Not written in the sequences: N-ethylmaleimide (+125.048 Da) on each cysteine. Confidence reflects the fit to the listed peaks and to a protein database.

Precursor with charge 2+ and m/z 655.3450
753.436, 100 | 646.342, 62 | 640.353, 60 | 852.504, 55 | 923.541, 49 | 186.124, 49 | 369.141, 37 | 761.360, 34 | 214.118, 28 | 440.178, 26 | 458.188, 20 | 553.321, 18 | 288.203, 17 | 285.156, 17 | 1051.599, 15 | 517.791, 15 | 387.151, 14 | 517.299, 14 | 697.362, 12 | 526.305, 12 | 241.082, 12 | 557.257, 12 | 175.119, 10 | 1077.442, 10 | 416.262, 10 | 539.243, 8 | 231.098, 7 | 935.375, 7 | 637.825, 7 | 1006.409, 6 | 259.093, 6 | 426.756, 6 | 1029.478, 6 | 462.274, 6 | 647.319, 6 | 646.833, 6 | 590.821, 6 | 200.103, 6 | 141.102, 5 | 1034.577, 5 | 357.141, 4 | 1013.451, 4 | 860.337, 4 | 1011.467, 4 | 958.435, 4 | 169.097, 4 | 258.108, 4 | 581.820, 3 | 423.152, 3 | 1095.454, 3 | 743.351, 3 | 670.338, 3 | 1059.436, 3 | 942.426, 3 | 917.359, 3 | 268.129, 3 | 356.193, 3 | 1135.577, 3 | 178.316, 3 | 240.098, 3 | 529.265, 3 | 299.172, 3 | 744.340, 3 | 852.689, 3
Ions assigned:
* 175.119 = y1
* 288.203 = y2
* 416.262 = y3
* 553.321 = y4
* 640.353 = y5
* 753.436 = y6
* 852.504 = y7
* 426.756 = y7++
* 923.541 = y8
* 462.274 = y8++
* 1051.599 = y9
* 526.305 = y9++
* 590.821 = y10++
* 259.093 = b2
* 387.151 = b3
* 458.188 = b4
* 557.257 = b5
* 670.338 = b6
* 1135.577 = b10
* 1034.577 = y9-NH3
* 517.299 = y9-H2O++
* 517.791 = y9-NH3++
* 581.820 = y10-H2O++
* 241.082 = b2-H2O
* 369.141 = b3-H2O
* 440.178 = b4-H2O
* 539.243 = b5-H2O
* 231.098 = a2
* 529.265 = a5
* 646.342 = parent-H2O++
* 646.833 = parent-NH3++
* 200.103 = QA internal
* 240.098 = EQ-H2O internal
* 258.108 = EQ internal
* 299.172 = QAV internal
Proposed peptide: EEQAVLSHQLR (0.99)
Modified residues: none
Formula: C55H92N18O19
Mass error: -2.4 ppm
Intensity explained: 72%
Bonds covered: 10 of 10
Measured neutral mass: 1308.675 Da

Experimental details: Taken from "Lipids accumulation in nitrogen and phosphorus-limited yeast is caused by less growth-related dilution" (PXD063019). The study's record names Yarrowia lipolytica and Rhodotorula toruloides. The proteins were cleaved with trypsin. The fragmentation method was HCD.